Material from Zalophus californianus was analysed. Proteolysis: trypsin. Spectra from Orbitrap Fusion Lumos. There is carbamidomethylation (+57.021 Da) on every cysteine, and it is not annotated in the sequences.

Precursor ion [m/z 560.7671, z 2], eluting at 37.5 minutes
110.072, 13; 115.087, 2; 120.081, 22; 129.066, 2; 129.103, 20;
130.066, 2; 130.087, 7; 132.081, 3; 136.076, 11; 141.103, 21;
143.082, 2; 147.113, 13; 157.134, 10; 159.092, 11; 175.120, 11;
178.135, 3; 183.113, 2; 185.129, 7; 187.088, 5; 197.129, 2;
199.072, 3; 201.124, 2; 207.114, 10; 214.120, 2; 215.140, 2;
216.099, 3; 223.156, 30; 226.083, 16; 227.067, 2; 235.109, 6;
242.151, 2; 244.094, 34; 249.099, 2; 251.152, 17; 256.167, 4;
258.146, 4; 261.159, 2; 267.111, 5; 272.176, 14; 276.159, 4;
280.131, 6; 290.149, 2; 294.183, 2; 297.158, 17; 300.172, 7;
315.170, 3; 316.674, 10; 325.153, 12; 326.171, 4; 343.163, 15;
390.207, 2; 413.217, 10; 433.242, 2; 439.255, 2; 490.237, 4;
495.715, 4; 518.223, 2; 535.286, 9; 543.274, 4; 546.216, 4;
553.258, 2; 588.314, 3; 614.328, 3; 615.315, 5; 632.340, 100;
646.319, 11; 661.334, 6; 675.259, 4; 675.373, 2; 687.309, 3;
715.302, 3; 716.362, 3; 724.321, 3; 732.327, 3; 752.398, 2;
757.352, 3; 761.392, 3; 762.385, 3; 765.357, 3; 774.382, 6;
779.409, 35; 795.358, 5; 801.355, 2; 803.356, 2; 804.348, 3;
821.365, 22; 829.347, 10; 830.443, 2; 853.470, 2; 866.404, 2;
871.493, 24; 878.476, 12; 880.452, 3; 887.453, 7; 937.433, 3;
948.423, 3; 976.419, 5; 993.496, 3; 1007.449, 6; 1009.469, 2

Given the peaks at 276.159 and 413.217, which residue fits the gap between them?
Measured gap 137.058 versus residue mass 137.059: a match to histidine (H).

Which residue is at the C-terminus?
It is lysine (K).

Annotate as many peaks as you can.
y1 +K at 147.113, y2 +E at 276.159, y3 +H at 413.217, y5 +TF at 661.334, y6 +C at 821.365, y7 +W at 1007.449, b2 +LW at 300.172, y1-H2O at 129.103, y1-NH3 at 130.087, y2-H2O at 258.146, y6-H2O at 803.356, y7-NH3++ at 495.715, a2 at 272.176, H immonium at 110.072, F immonium at 120.081, W immonium at 159.092

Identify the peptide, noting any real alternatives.
* LWCTFHEK | confident

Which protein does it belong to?
Aldo-keto reductase family 1 member B1 (LOC113916270, A0A6P9FJQ8), residues 98 to 105 (shared; other genes: 1).

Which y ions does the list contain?
y1, y2, y3, y5, y6 and y7.

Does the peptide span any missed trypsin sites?
None.